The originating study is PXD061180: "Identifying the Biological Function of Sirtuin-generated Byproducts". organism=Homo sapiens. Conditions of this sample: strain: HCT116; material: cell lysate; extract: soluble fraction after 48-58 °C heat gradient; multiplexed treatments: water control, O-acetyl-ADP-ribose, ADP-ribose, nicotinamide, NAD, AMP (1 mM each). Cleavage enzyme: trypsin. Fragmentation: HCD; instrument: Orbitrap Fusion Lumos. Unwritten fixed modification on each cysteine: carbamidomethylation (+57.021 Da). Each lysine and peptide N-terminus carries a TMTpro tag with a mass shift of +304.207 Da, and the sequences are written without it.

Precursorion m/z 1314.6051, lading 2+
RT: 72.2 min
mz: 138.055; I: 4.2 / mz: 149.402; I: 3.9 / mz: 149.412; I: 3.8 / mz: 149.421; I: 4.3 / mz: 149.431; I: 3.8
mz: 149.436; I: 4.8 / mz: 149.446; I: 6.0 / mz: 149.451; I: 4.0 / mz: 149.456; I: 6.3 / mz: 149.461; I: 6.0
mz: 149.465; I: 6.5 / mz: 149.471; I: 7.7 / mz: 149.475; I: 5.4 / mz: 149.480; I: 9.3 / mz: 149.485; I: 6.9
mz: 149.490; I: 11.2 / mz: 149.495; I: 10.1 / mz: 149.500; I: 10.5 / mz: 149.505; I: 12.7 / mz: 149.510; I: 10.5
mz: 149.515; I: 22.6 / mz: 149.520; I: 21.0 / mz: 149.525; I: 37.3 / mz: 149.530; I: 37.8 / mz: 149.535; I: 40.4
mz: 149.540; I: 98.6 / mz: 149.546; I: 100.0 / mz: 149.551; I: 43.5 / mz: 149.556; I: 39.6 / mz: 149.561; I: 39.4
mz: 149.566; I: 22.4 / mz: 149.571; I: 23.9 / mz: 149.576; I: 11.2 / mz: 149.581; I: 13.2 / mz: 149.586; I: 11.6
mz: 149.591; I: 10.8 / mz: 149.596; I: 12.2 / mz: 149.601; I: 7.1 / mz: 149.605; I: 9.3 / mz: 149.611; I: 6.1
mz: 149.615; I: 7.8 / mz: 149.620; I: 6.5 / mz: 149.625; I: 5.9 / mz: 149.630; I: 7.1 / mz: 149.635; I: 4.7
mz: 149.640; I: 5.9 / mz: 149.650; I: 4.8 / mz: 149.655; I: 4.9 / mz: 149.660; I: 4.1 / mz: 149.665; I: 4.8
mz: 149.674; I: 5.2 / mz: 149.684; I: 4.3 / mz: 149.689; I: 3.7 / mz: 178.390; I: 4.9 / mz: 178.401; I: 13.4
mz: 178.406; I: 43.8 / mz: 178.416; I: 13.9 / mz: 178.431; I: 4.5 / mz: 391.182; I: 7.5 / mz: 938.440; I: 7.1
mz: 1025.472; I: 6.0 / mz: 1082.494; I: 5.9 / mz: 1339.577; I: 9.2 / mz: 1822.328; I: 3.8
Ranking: {"NIDCMSGPCPFGEVQLQPSTS": 0.45}
Precursor neutral mass: 2627.196 Da
Fragment ions: 391.182: y4 | 938.440: b5 | 1025.472: b6 | 1082.494: b7 | 1339.577: b9